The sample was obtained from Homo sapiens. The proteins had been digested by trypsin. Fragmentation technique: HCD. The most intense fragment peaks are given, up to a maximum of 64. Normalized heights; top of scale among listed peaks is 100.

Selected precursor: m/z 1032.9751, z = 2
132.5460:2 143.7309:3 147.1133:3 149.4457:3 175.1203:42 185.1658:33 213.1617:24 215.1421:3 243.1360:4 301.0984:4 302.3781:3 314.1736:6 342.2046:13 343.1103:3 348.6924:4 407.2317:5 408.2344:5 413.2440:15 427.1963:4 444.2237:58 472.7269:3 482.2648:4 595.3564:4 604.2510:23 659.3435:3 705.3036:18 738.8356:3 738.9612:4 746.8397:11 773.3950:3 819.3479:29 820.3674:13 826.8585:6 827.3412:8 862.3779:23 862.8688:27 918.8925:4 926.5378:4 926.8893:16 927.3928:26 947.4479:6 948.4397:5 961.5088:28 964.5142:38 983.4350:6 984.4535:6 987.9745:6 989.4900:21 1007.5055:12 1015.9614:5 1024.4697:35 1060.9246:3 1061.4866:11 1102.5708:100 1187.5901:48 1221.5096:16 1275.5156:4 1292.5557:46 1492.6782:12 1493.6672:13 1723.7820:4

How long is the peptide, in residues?
18 residues long.

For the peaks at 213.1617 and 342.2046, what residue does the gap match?
The match is glutamate (E): gap 129.0429, residue mass 129.0426.

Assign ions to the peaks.
175.1203 = y1+; 185.1658 = a2+; 213.1617 = b2+; 215.1421 = internal LE-CO; 243.1360 = internal LE; 314.1736 = internal LEA; 342.2046 = b3+; 413.2440 = b4+; 427.1963 = y4-NH3+; 444.2237 = y4+; 604.2510 = y5+; 705.3036 = y6+; 746.8397 = y13++; 773.3950 = b7+; 819.3479 = y7+; 826.8585 = y14++; 862.3779 = y15++; 926.8893 = y16++; 927.3928 = y16++ 13C; 947.4479 = y8+; 983.4350 = y17++; 1024.4697 = precursor-NH3++; 1061.4866 = y9+; 1221.5096 = y10+; 1275.5156 = y11-NH3+; 1292.5557 = y11+; 1492.6782 = y13+

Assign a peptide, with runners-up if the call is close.
VLEAC[+57.0215]SIAC[+57.0215]NKNTC[+57.0215]PGDR (secure)

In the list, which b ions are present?
b2, b3, b4 and b7.

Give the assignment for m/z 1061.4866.
It is y9+ at m/z 1061.4866: the last 9 residues (NKNTCPGDR), charge 1+.

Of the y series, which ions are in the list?
y1, y4, y5, y6, y7, y8, y9, y10, y11, y13, y14, y15, y16 and y17.